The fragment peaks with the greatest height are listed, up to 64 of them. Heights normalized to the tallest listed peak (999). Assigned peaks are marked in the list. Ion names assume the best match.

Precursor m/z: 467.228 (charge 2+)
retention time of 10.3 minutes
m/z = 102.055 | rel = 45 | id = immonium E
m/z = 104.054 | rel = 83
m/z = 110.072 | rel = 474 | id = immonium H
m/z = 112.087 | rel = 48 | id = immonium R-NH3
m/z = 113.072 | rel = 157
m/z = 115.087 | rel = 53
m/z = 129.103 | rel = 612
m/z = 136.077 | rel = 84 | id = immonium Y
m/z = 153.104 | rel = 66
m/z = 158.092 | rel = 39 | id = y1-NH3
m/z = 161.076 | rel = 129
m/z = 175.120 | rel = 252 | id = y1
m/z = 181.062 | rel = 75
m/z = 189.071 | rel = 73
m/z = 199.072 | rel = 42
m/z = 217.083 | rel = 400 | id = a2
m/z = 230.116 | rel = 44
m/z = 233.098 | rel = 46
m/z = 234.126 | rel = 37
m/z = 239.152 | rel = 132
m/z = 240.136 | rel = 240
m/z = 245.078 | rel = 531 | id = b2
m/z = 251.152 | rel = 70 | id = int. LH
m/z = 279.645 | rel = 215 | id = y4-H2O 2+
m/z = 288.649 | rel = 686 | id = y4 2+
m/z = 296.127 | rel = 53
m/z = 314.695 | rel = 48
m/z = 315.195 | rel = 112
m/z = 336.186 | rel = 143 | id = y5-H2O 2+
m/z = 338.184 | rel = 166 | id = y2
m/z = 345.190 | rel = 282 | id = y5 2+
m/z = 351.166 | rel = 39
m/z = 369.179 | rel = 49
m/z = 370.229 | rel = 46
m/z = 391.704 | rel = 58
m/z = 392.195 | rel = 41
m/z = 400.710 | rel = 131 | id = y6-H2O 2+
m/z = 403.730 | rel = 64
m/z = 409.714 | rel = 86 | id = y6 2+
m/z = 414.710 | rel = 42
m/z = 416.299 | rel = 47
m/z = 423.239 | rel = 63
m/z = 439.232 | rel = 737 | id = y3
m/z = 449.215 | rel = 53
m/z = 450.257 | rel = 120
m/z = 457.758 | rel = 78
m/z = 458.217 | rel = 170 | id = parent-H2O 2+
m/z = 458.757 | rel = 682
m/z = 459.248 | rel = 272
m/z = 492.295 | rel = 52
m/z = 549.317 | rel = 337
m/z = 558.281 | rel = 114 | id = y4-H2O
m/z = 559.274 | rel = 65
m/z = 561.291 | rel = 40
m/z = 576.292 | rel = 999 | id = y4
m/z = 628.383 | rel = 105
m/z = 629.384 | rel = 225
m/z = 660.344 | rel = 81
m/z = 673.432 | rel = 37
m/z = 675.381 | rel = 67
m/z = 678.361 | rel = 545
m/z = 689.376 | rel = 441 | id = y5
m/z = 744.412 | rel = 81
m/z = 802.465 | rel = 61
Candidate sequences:
* DELHTYR	0.99
Modifications: none
Chemical formula: C40H60N12O14
Share of listed intensity explained: 53%
Bonds covered: 6 of 6
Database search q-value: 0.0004
Source protein: DEAD/DEAH box helicase (GFC01_00860, A0A6N7INE7)
Position in protein: 209-215
Precursor neutral mass: 932.441 Da
Peptide ends: one end was not made by the enzyme

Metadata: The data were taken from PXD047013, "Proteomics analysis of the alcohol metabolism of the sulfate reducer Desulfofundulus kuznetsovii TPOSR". The sample analysed here came from Desulfofundulus sp. TPOSR. Digestion enzyme: trypsin. Tandem mass spectra were obtained on Orbitrap Exploris 480 by means of HCD fragmentation.